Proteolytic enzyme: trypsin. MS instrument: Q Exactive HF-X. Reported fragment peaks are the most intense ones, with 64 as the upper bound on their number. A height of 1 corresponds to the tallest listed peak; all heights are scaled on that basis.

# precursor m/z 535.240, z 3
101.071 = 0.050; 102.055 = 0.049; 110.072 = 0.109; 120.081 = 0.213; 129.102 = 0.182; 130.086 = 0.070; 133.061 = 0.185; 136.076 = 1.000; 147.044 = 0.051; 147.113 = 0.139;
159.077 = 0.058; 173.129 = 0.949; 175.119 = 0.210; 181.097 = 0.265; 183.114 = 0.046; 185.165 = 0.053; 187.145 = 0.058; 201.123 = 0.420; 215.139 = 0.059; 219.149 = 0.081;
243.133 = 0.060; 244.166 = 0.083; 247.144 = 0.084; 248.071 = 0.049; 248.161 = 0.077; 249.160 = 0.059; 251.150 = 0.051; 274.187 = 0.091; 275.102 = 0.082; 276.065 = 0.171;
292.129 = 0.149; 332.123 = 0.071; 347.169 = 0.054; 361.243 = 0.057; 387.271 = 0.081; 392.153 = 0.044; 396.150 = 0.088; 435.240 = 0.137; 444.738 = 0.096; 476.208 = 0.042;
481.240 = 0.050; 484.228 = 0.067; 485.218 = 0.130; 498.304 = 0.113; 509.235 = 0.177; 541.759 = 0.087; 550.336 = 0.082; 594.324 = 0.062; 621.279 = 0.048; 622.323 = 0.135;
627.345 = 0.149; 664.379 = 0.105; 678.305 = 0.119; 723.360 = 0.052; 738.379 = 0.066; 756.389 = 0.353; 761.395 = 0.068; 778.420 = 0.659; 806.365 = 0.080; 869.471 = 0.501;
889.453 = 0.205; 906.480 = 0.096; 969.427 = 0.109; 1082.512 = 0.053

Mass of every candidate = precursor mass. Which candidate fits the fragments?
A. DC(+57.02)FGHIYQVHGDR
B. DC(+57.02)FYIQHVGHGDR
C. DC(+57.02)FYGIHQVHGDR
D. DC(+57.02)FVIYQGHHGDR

Select D (DC(+57.02)FVIYQGHHGDR). Matching the b and y ions to the spectrum gives 4 for A, 4 for B, 4 for C and 11 for D.

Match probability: 99%
Fragment matches:
m/z 136.08: Y immonium
m/z 120.08: F immonium
m/z 175.12: y1+
m/z 276.07: b2+
m/z 485.22: y8++
m/z 678.31: y6+
m/z 969.43: y8+
m/z 110.07: H immonium
m/z 541.76: y9++
m/z 806.37: y7+
m/z 484.23: y4+
m/z 347.17: y3+
m/z 1082.51: y9+
m/z 101.07: Q immonium
m/z 248.07: a2+
m/z 621.28: y5+
m/z 476.21: y8-H2O++
Further peaks fit a co-eluting peptide: SLLEEHITK [z=2] - y1+ 147.11, b2+ 201.12, y2+ 248.16, y3+ 361.24, y4+ 498.30, y5+ 627.35, y6+ 756.39, y7+ 869.47